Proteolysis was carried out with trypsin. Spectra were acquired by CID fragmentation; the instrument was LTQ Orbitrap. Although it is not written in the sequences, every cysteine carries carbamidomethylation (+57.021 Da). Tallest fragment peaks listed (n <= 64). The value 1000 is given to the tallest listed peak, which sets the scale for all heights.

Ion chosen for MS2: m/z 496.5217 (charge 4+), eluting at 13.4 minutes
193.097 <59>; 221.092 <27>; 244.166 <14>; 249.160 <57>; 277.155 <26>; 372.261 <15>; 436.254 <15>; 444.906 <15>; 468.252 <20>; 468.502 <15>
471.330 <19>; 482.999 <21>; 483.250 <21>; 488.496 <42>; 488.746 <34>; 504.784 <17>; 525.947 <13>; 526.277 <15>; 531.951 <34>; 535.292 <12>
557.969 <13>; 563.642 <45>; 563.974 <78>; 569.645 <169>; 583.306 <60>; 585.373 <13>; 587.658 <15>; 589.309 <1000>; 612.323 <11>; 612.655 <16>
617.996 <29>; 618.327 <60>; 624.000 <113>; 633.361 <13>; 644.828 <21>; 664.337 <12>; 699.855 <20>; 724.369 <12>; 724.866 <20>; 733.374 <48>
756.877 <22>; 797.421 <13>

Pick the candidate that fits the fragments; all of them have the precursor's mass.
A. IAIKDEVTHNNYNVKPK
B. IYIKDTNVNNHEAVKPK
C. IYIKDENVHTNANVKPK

Option C. Matches (b and y ions) = 8 for A, 11 for B and 16 for C.

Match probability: 0.99
Labelled peaks: 244.166 is y2; 249.160 is a2; 277.155 is b2; 372.261 is y3; 436.254 is y8 2+; 468.252 is y16 4+; 468.502 is y16 4+ isotope; 471.330 is y4; 504.784 is y9 2+; 531.951 is y14 3+; 569.645 is y15 3+; 585.373 is y5; 624.000 is y16 3+; 633.361 is b5; 664.337 is b11 2+; 699.855 is b12 2+; 724.369 is y13-H2O 2+; 724.866 is y13-NH3 2+; 733.374 is y13 2+; 756.877 is b13 2+; 797.421 is y14 2+